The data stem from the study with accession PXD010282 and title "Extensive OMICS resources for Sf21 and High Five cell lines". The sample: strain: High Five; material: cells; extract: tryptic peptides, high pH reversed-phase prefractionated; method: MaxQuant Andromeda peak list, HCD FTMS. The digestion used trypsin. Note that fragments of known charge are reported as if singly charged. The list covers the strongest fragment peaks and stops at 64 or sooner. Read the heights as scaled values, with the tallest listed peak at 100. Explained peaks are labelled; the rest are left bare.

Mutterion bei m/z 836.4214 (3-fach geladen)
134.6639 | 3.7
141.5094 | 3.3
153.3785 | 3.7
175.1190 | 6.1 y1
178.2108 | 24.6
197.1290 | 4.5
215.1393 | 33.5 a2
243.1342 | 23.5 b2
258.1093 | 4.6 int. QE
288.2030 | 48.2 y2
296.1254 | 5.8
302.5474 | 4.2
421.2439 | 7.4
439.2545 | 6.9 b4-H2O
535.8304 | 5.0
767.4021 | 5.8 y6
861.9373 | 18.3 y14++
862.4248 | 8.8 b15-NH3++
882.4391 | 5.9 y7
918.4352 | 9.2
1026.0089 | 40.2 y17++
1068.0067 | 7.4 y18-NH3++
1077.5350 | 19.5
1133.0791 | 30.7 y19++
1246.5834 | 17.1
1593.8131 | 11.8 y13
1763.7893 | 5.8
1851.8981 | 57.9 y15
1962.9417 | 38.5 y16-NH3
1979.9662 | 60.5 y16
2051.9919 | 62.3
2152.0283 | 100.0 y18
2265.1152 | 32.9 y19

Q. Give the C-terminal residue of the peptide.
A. Arginine, written R.

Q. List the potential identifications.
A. {"ELLTAQEEEAQNLRDINHDLR": 0.99}

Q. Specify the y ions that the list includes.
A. y1, y2, y6, y7, y13, y14, y15, y16, y17, y18 and y19.

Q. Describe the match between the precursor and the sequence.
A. Theory gives m/z 836.4210; the error is then +0.5 ppm.

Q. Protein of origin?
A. Transforming acidic coiled-coil-containing protein 3-like (LOC113498927, A0A7E5W2Z6, Trichoplusia ni), residues 98 to 118.